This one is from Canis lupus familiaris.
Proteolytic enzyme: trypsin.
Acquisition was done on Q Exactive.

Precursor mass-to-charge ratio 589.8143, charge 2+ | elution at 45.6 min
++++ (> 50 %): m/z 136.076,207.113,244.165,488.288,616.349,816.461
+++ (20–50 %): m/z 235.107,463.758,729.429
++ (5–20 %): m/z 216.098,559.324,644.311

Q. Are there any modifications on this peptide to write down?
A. No modification to report.

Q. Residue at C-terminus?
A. Lysine (K).

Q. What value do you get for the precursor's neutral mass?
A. That works out to 1177.614 Da: (m/z − 1.00728) × 2.

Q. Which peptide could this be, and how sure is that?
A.
1. AYQSLGAPFPK - 99%

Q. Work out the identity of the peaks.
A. 136.076 (imm. Y), 207.113 (a2), 216.098 (internal QS), 235.107 (b2), 244.165 (y2), 463.758 (y9-H2O²⁺), 488.288 (y4), 559.324 (y5), 616.349 (y6), 729.429 (y7), 816.461 (y8)